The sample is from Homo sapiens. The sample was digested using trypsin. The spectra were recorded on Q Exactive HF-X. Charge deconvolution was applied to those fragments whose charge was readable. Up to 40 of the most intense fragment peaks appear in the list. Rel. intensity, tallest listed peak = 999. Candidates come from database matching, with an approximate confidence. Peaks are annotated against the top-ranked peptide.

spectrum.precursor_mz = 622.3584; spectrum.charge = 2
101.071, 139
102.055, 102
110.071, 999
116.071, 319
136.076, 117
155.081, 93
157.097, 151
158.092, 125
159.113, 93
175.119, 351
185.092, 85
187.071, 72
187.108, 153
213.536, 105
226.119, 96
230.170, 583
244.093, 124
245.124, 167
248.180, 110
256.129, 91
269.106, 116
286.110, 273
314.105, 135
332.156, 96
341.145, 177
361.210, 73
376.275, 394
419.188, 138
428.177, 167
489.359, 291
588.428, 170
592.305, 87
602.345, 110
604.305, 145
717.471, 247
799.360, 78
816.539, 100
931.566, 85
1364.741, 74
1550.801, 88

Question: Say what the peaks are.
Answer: 101.071 Imm-Q; 102.055 Imm-E; 157.097 a2; 185.092 b2; 230.170 intact tag; 341.145 int. PQD; 376.275 y1; 428.177 b4; 489.359 y2; 588.428 y3; 717.471 y4; 816.539 y5; 931.566 y6

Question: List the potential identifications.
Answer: SPQDVEVLK[+229.1629] (99%)

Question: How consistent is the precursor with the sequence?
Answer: Theoretical m/z = 622.3584, thus error = 0.0 ppm.

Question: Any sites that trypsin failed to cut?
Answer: Missed cleavages: none.

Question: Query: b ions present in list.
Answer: b2 and b4.

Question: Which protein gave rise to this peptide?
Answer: A-kinase anchor protein 9 (AKAP9, Q99996), residues 2665 to 2673.